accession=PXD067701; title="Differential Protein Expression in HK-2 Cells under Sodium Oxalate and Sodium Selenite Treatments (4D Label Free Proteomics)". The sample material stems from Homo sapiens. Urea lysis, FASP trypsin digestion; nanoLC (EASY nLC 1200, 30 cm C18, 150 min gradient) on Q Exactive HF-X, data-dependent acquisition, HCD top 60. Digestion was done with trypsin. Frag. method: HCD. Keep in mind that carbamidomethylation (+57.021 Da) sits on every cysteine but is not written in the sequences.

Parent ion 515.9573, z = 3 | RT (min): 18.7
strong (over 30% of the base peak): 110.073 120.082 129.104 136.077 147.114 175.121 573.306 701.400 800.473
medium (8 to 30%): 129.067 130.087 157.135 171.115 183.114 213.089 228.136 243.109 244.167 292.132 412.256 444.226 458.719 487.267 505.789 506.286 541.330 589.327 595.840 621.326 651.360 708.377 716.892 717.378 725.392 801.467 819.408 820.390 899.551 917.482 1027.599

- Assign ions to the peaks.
  y5 573.306
y1 175.121
immonium Y 136.077
y7 800.473
y6 701.400
y12++ 716.892
y8 899.551
y10++ 595.840
y11-NH3++ 651.360
b2 228.136
y9 1027.599
y12-NH3++ 708.377
y9-NH3++ isotope 506.286
y9-NH3++ 505.789

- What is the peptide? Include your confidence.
  INQYQVVKPTAER, probability 0.99

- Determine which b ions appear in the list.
  b2.

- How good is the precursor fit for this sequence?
  Taking 515.9510 as the calculated m/z, the error equals +12.3 ppm.

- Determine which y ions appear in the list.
  y1, y5, y6, y7, y8, y9, y10 and y12.